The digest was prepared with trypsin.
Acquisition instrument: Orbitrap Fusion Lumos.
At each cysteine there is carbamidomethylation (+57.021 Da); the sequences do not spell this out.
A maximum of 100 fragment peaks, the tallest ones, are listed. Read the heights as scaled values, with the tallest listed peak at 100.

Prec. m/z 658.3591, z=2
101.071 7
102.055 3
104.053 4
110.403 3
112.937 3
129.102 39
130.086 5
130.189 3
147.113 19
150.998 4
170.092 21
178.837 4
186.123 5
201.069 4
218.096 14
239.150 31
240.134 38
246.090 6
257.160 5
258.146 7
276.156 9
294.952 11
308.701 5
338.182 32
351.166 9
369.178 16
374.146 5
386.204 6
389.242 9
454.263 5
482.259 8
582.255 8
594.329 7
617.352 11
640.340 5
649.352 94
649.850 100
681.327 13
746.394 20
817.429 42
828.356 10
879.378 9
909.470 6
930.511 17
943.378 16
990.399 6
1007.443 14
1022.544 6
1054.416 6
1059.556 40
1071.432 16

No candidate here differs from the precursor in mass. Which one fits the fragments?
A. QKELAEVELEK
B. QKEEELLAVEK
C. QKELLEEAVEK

It's A: QKELAEVELEK. Matched b and y ions: 11 for A, 7 for B and 8 for C.

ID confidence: very high, 99%
Marked peaks: a_1 = 101.07; immonium E = 102.06; y_1-18 = 129.10; y_1-17 = 130.09; y_1 = 147.11; b_2-18 = 239.15; b_2-17 = 240.13; b_2 = 257.16; y_2-18 = 258.15; y_2 = 276.16; b_3-17 = 369.18; b_3 = 386.20; y_3 = 389.24; b_4-17 = 482.26; y_10^2+ = 594.33; y_5 = 617.35; precursor-18^2+ = 649.35; precursor-17^2+ = 649.85; y_6 = 746.39; y_7 = 817.43; b_8-18 = 909.47; y_8 = 930.51; b_9-18 = 1022.54; y_9 = 1059.56
Further peaks fit a co-eluting peptide: NMQDM[Oxidation]VEDYR, charge 2, m/z 658.77; its peaks: b_2 = 246.09; y_2 = 338.18; b_3 = 374.15; y_4 = 582.26; y_6 = 828.36; y_7 = 943.38